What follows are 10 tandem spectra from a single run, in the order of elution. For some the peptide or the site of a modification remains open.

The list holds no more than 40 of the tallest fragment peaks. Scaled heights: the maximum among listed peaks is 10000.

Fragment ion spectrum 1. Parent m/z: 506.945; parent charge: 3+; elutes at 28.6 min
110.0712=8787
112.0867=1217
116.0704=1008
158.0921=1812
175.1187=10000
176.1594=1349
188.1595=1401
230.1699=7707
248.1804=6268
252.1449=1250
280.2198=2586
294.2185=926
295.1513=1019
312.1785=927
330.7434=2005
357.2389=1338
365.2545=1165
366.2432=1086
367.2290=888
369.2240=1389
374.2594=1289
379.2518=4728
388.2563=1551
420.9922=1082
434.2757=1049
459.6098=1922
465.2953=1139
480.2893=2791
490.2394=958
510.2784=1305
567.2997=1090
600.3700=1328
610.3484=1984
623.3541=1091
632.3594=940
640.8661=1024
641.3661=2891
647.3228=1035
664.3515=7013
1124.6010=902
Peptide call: [TMT6plex]-K[TMT6plex]TS[Phospho]PGPTHR
Match confidence: 0.95
Competing matches: [TMT6plex]-K[TMT6plex]T[Phospho]SPGPTHR, probability 0.05
Too few site-determining ions to place the modification firmly.
Peak annotations for the first candidate: 175.1187 -> y1; 312.1785 -> y2; 510.2784 -> y4; 567.2997 -> y5; 664.3515 -> y6; 294.2185 -> b1(2+); 158.0921 -> y1-NH3; 295.1513 -> y2-NH3; 647.3228 -> y6-NH3; 379.2518 -> b3-H3PO4(2+); 490.2394 -> int. PGPTH; 110.0712 -> immonium H; 112.0867 -> immonium R-NH3; 230.1699 -> whole tag

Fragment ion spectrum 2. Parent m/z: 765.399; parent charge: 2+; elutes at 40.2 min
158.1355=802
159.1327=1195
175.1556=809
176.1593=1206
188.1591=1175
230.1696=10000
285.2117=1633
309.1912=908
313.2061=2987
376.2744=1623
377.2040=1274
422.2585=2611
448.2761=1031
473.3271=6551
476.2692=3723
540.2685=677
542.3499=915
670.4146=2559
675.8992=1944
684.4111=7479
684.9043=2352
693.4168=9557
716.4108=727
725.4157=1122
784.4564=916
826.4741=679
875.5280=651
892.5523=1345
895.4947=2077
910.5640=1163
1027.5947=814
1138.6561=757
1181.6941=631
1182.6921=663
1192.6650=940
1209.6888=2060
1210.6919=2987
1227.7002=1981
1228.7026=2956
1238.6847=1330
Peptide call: [TMT6plex]-M[Oxidation]YPPRS[Phospho]PK[TMT6plex]
Match confidence: 0.99
Competing matches: n/a
Peak annotations: 376.2744 -> y1; 473.3271 -> y2; 377.2040 -> b1; 540.2685 -> b2; 542.3499 -> y3-H3PO4; 892.5523 -> y6-H3PO4; 476.2692 -> b2-CH4SO; 826.4741 -> b5-CH4SO; 716.4108 -> precursor-H3PO4(2+); 230.1696 -> whole tag

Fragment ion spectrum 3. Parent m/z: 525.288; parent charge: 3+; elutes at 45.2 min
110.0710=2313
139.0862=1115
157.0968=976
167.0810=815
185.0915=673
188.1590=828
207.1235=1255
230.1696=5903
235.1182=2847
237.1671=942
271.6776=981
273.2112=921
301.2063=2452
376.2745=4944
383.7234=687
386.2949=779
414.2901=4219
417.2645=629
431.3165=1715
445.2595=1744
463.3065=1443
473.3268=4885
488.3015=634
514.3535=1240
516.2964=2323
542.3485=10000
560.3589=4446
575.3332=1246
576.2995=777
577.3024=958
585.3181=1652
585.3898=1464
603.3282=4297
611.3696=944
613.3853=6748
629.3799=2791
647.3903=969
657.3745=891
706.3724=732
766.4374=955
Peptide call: [TMT6plex]-ALQAPHS[Phospho]PSK[TMT6plex]
Match confidence: 0.99
Competing matches: n/a
Peak annotations: 376.2745 -> y1; 463.3065 -> y2; 560.3589 -> y3; 301.2063 -> b1; 414.2901 -> b2; 542.3485 -> b3; 613.3853 -> b4; 271.6776 -> y3-H2O(2+); 629.3799 -> y4-H3PO4; 766.4374 -> y5-H3PO4; 383.7234 -> y5-H3PO4(2+); 273.2112 -> a1; 386.2949 -> a2; 514.3535 -> a3; 585.3898 -> a4; 157.0968 -> int. PS-CO; 167.0810 -> int. PS-H2O; 185.0915 -> int. PS; 207.1235 -> int. PH-CO; 235.1182 -> int. PH; 110.0710 -> immonium H; 230.1696 -> whole tag

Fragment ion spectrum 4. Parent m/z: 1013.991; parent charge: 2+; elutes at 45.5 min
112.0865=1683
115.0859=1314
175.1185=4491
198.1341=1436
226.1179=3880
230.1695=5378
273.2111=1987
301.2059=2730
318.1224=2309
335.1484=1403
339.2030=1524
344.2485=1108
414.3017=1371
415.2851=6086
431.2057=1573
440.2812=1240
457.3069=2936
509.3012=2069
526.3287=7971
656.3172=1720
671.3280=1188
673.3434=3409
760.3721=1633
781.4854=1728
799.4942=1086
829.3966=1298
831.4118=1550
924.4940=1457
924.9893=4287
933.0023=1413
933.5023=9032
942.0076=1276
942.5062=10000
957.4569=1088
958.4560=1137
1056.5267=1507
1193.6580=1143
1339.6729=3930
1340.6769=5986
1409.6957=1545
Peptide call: [TMT6plex]-ARS[Phospho]PSVAAM[Oxidation]ASPQLC[Carbamidomethyl]R
Match confidence: 0.90
Competing matches: [TMT6plex]-ARSPS[Phospho]VAAM[Oxidation]ASPQLC[Carbamidomethyl]R, probability 0.10
Too few site-determining ions to place the modification firmly.
Peak annotations for the first candidate: 175.1185 -> y1; 335.1484 -> y2; 673.3434 -> y5; 760.3721 -> y6; 831.4118 -> y7; 301.2059 -> b1; 457.3069 -> b2; 318.1224 -> y2-NH3; 431.2057 -> y3-NH3; 656.3172 -> y5-NH3; 1056.5267 -> y10-CH4SO; 1339.6729 -> y13-CH4SO; 440.2812 -> b2-NH3; 526.3287 -> b3-H3PO4; 273.2111 -> a1; 339.2030 -> int. PQL; 112.0865 -> immonium R-NH3; 230.1695 -> whole tag; 1340.6769 -> y13-CH4SO iso1

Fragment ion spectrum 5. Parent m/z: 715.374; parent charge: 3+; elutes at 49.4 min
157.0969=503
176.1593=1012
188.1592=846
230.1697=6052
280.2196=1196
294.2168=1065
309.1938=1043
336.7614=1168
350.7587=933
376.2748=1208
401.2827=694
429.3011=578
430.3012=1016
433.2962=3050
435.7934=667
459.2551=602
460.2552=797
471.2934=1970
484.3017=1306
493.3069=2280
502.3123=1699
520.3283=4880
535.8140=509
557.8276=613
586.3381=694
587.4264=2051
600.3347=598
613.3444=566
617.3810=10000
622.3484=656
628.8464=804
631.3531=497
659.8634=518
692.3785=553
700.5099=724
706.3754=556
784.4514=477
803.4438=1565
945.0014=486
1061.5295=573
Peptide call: [TMT6plex]-K[TMT6plex]LTS[Phospho]DEEGEPSGK[TMT6plex]
Match confidence: 0.95
Competing matches: n/a
Peak annotations: 376.2748 -> y1; 433.2962 -> y2; 520.3283 -> y3; 617.3810 -> y4; 309.1938 -> y4(2+); 803.4438 -> y6; 1061.5295 -> y8; 587.4264 -> b1; 294.2168 -> b1(2+); 700.5099 -> b2; 350.7587 -> b2(2+); 401.2827 -> b3(2+); 502.3123 -> y3-H2O; 435.7934 -> b4-H3PO4(2+); 493.3069 -> b5-H3PO4(2+); 557.8276 -> b6-H3PO4(2+); 622.3484 -> b7-H3PO4(2+); 230.1697 -> whole tag

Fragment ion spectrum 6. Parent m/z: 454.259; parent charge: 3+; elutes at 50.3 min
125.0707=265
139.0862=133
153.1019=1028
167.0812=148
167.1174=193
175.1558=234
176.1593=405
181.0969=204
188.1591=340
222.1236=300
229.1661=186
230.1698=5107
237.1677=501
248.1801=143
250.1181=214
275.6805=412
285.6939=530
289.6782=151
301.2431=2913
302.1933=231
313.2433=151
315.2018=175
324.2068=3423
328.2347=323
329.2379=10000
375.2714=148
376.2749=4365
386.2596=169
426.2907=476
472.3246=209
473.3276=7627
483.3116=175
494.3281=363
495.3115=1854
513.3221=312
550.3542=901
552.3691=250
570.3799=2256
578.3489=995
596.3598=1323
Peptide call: [TMT6plex]-VPST[Phospho]PPPK[TMT6plex]
Match confidence: 0.95
Competing matches: n/a
Peak annotations: 376.2749 -> y1; 473.3276 -> y2; 237.1677 -> y2(2+); 570.3799 -> y3; 285.6939 -> y3(2+); 329.2379 -> b1; 426.2907 -> b2; 513.3221 -> b3; 552.3691 -> y3-H2O; 495.3115 -> b3-H2O; 596.3598 -> b4-H3PO4; 301.2431 -> a1; 230.1698 -> whole tag

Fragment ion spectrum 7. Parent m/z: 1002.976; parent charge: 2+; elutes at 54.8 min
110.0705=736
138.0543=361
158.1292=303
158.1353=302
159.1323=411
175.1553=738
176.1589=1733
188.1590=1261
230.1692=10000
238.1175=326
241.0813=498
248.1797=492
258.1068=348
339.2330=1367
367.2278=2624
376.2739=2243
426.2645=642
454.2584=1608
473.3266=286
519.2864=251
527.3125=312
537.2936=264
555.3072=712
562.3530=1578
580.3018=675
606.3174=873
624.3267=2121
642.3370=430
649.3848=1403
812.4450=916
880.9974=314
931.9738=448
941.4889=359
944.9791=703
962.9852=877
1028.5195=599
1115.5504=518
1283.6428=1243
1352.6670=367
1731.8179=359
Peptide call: [TMT6plex]-HSTS[Phospho]PASSEYSWK[TMT6plex]
Match confidence: 0.98
Competing matches: n/a
Peak annotations: 376.2739 -> y1; 562.3530 -> y2; 649.3848 -> y3; 812.4450 -> y4; 941.4889 -> y5; 1028.5195 -> y6; 1115.5504 -> y7; 1283.6428 -> y9; 367.2278 -> b1; 454.2584 -> b2; 555.3072 -> b3; 1352.6670 -> y10-H3PO4; 537.2936 -> b3-H2O; 624.3267 -> b4-H3PO4; 339.2330 -> a1; 426.2645 -> a2; 527.3125 -> a3; 110.0705 -> immonium H; 230.1692 -> whole tag

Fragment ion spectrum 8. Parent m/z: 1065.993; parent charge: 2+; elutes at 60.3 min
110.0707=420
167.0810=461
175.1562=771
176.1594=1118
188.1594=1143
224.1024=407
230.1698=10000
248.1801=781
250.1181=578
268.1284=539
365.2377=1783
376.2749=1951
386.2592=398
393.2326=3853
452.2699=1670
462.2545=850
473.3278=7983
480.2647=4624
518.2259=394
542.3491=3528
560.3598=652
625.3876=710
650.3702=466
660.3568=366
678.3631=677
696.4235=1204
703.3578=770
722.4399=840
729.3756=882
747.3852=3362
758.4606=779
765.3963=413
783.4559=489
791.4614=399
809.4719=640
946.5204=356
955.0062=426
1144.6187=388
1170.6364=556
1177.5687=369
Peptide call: [TMT6plex]-YSPTSPT[Phospho]YS[Phospho]PTSPK[TMT6plex]
Match confidence: 0.35
Competing matches: [TMT6plex]-YSPTSPTY[Phospho]S[Phospho]PTSPK[TMT6plex], probability 0.25; [TMT6plex]-YSPTS[Phospho]PTYS[Phospho]PTSPK[TMT6plex], probability 0.25
Too few site-determining ions to place the modification firmly.
Peak annotations for the first candidate: 376.2749 -> y1; 473.3278 -> y2; 560.3598 -> y3; 758.4606 -> y5; 393.2326 -> b1; 480.2647 -> b2; 678.3631 -> b4; 765.3963 -> b5; 542.3491 -> y3-H2O; 462.2545 -> b2-H2O; 660.3568 -> b4-H2O; 747.3852 -> b5-H2O; 365.2377 -> a1; 452.2699 -> a2; 650.3702 -> a4; 230.1698 -> whole tag

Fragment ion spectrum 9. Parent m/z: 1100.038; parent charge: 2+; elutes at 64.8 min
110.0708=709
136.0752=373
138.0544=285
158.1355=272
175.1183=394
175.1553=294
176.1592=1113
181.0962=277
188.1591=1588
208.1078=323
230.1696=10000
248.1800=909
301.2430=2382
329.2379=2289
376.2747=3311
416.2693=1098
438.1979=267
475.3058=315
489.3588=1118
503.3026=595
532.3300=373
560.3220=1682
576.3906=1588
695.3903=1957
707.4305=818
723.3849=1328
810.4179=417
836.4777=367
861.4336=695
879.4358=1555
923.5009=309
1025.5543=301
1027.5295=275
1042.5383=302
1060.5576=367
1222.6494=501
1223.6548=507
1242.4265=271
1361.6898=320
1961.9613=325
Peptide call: [TMT6plex]-VSSGYSS[Phospho]PTTSEMSIK[TMT6plex]
Match confidence: 0.99
Competing matches: n/a
Peak annotations: 376.2747 -> y1; 489.3588 -> y2; 576.3906 -> y3; 707.4305 -> y4; 836.4777 -> y5; 923.5009 -> y6; 1222.6494 -> y9; 329.2379 -> b1; 416.2693 -> b2; 503.3026 -> b3; 560.3220 -> b4; 723.3849 -> b5; 810.4179 -> b6; 879.4358 -> b7-H3PO4; 301.2430 -> a1; 475.3058 -> a3; 532.3300 -> a4; 695.3903 -> a5; 136.0752 -> immonium Y; 230.1696 -> whole tag; 1223.6548 -> y9 iso1

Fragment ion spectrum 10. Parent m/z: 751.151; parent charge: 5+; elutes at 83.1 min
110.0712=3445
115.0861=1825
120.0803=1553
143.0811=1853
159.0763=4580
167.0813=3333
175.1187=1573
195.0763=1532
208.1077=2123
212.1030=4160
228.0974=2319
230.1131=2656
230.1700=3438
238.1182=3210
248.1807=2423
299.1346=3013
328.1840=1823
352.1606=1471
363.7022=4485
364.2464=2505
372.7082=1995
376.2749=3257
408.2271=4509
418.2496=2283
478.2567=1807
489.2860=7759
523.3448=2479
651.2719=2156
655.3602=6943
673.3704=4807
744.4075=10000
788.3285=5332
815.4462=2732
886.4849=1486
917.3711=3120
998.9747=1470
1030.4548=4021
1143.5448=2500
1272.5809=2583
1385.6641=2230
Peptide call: [TMT6plex]-STAPSAAAS[Phospho]ASASAAASSPAGGGAEALELLEHC[Carbamidomethyl]GVC[Carbamidomethyl]R
Match confidence: 0.35
Competing matches: [TMT6plex]-STAPSAAASASASAAASS[Phospho]PAGGGAEALELLEHC[Carbamidomethyl]GVC[Carbamidomethyl]R, probability 0.25; [TMT6plex]-STAPSAAASAS[Phospho]ASAAASSPAGGGAEALELLEHC[Carbamidomethyl]GVC[Carbamidomethyl]R, probability 0.10; [TMT6plex]-STAPSAAASASAS[Phospho]AAASSPAGGGAEALELLEHC[Carbamidomethyl]GVC[Carbamidomethyl]R, probability 0.10
Too few site-determining ions to place the modification firmly.
Peak annotations for the first candidate: 175.1187 -> y1; 651.2719 -> y5; 788.3285 -> y6; 917.3711 -> y7; 1030.4548 -> y8; 1143.5448 -> y9; 1272.5809 -> y10; 1385.6641 -> y11; 418.2496 -> b2; 489.2860 -> b3; 673.3704 -> b5; 744.4075 -> b6; 815.4462 -> b7; 886.4849 -> b8; 655.3602 -> b5-H2O; 115.0861 -> int. AA-CO; 143.0811 -> int. AA; 159.0763 -> int. SA; 212.1030 -> int. SAA-H2O; 230.1131 -> int. SAA; 110.0712 -> immonium H; 230.1700 -> whole tag

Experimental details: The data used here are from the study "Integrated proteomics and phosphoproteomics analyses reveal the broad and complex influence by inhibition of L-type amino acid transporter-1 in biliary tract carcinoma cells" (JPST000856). organism=Homo sapiens. Protease used: trypsin. Mass spectrometer: Q Exactive.